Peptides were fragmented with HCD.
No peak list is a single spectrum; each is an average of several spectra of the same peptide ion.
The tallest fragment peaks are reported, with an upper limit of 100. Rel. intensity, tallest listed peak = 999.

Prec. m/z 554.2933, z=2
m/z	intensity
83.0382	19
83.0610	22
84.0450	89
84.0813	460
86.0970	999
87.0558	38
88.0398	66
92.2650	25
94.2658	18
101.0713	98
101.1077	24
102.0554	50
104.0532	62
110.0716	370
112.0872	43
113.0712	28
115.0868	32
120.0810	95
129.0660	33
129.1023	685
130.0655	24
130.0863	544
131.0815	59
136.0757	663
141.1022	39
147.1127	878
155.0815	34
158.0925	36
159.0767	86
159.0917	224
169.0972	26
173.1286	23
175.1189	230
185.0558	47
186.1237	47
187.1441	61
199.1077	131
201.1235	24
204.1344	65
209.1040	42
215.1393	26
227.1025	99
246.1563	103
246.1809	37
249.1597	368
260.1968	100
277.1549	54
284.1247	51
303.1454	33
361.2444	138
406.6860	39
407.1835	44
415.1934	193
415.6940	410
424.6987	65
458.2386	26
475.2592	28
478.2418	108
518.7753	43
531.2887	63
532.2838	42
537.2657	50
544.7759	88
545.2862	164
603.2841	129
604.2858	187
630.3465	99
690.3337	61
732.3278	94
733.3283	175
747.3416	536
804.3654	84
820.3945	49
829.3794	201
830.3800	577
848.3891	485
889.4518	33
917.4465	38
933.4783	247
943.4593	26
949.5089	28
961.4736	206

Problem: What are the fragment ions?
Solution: y1 +K = 147.1127, y2 +I = 260.1968, y3 +T = 361.2444, y6 +PGD = 630.3465, y8 +YR = 949.5089, y8++ = 475.2592, y9++ +S = 518.7753, b2 +AS = 159.0767, b4 +YR = 478.2418, b7 +PGD = 747.3416, b8 +T = 848.3891, b8++ = 424.6987, b9 +I = 961.4736, y1-H2O = 129.1023, y1-NH3 = 130.0863, b8-H2O = 830.3800, b8-H2O++ = 415.6940, b9-H2O = 943.4593, a2 = 131.0815, a8 = 820.3945, a9 = 933.4783, precursor-H2O++ = 545.2862, int. PG = 155.0815, int. TI-CO = 187.1441, int. TI = 215.1393, immonium K-NH3 = 84.0813, immonium L/I = 86.0970, immonium D = 88.0398, immonium K = 101.1077, immonium R-NH3 = 112.0872, immonium Y = 136.0757

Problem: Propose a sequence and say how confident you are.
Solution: {"ASYRPGDTIK": "99%"}

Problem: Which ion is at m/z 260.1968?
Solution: What appears at m/z 260.1968 is y2, namely the last 2 residues (IK), charge 1+.

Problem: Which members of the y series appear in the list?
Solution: y1, y2, y3, y6, y8 and y9.